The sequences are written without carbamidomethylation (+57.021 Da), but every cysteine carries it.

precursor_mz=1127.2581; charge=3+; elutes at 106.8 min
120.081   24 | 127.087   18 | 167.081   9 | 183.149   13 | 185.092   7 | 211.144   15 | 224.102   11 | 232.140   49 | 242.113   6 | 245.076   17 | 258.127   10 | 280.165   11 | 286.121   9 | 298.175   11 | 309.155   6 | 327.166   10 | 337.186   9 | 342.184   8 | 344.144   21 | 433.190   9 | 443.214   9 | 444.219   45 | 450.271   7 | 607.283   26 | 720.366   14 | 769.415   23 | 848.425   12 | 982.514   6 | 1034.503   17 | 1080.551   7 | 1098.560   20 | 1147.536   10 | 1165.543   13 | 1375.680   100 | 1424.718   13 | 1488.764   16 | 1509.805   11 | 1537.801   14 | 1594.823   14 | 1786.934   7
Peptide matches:
1) EDVVLGRPMTPTQIGPSLLPIMWQLYPDGR, probability 99%
PTMs: none
Formula: C153H243N39O43S2
Calculated mass: 3378.7468 Da
Mass error: +1.7 ppm
Share of listed intensity explained: 85%
From protein: T-cell leukemia/lymphoma protein 1A (TCL1A, P56279)
Location: 54-83
Species: Homo sapiens
Observed mass: 3378.752 Da
Residues whose order the peaks leave open: E1-D2, L5-R7, P8-T10, P11-Q13, P16-L18, P20-I21, P27-D28, G29-R30
Annotated peaks:
232.140 y(2)
444.219 y(4)
607.283 y(5)
720.366 y(6)
848.425 y(7)
1034.503 y(8)
1165.543 y(9)
1375.680 y(11)
1488.764 y(12)
245.076 b(2)
344.144 b(3)
443.214 b(4)
769.415 b(7)
1098.560 b(10)
1424.718 b(13)
1537.801 b(14)
1594.823 b(15)
1147.536 y(9)-18
1509.805 y(27)-18^2
1080.551 b(10)-18
167.081 internal-PS-18
183.149 internal-LP-28
185.092 internal-PS
211.144 internal-LP
224.102 internal-GPS-18
242.113 internal-GPS
280.165 internal-PSL-18
298.175 internal-PSL
309.155 internal-PTQ-18
327.166 internal-PTQ
342.184 internal-PIM

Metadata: Organism: Homo sapiens. Enzyme used for proteolysis: trypsin. Spectra were acquired by HCD fragmentation.